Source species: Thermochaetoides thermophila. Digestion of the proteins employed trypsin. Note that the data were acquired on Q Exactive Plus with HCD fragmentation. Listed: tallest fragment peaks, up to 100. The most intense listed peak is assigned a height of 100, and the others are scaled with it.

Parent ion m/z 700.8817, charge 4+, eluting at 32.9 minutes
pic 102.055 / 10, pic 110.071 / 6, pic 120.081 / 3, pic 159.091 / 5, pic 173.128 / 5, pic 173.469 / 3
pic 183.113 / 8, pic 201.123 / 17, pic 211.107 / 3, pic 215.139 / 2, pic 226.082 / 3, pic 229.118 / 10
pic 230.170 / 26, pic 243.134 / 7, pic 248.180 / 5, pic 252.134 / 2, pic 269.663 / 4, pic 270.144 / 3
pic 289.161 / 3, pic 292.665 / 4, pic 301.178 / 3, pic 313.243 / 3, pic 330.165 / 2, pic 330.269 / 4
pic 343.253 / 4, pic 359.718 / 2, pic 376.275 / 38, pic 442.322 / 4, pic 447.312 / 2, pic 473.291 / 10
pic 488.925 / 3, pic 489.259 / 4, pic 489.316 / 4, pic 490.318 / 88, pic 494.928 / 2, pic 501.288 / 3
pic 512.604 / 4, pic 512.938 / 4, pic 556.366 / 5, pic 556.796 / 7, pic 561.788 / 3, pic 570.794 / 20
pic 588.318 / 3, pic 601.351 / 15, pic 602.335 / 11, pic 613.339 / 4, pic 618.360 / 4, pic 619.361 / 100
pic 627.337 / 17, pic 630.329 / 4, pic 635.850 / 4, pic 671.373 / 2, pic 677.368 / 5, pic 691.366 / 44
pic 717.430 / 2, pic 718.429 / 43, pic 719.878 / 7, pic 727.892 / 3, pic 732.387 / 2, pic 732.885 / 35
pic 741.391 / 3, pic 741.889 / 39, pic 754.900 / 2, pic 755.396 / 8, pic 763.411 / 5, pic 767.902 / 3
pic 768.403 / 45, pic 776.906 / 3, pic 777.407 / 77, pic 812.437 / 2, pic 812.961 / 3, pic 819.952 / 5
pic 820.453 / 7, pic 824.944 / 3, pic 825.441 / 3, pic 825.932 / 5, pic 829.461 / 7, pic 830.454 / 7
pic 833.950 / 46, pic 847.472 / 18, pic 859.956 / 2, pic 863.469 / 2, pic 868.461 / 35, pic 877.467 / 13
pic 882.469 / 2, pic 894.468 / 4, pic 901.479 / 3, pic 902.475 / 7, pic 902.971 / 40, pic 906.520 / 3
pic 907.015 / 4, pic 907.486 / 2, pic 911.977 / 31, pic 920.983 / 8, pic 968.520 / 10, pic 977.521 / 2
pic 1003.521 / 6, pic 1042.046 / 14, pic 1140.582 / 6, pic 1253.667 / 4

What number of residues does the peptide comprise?
Length: 20 residues.

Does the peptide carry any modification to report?
Reportable modification: yes; a TMT 6/10/11-plex tag on the N-terminus, carbamidomethylation on C5 and a TMT 6/10/11-plex tag on K20.

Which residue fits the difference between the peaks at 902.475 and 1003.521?
The step is 101.046; threonine (T) has residue mass 101.048 and matches it.

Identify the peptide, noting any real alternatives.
{"(+229.16)-LVNWC(+57.02)THLQTALSSLEVENK(+229.16)": "99%"}

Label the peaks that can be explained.
619.361 (y3), 490.318 (y2), 777.407 (b11++), 833.950 (b12++), 768.403 (b11-H2O++), 691.366 (b9++), 718.429 (y4), 741.889 (b10++), 376.275 (y1), 732.885 (b10-H2O++), 868.461 (b13-H2O++), 911.977 (b14-H2O++), 230.170 (whole tag), 570.794 (b7++), 847.472 (y5), 627.337 (b8++), 201.123 (LS internal), 601.351 (y3-H2O), 1042.046 (b16++), 877.467 (b13++), 602.335 (y3-NH3), 102.055 (immonium E), 968.520 (b15-H2O++), 229.118 (EV internal), 473.291 (y2-NH3), 183.113 (LS-H2O internal), 920.983 (b14++), 243.134 (LE internal), 902.475 (b5), 829.461 (y5-H2O), 1003.521 (b6), 1140.582 (b7), 110.071 (immonium H), 173.128 (LS-CO internal), 159.091 (immonium W), 556.366 (b3), 343.253 (b1), 1253.667 (b8), 442.322 (b2), 825.441 (b12-NH3++), 211.107 (EV-H2O internal), 301.178 (y3-H2O++), 561.788 (b7-H2O++), 824.944 (b12-H2O++), 330.165 (SLE internal), 359.718 (y4++), 977.521 (b15++), 215.139 (LE-CO internal)

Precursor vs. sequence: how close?
We calculate m/z 700.8822, so the error is -0.6 ppm.

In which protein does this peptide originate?
Valine--tRNA ligase, mitochondrial (CTHT_0011860, G0S102, Chaetomium thermophilum), residues 244 to 263.

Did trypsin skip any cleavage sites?
None.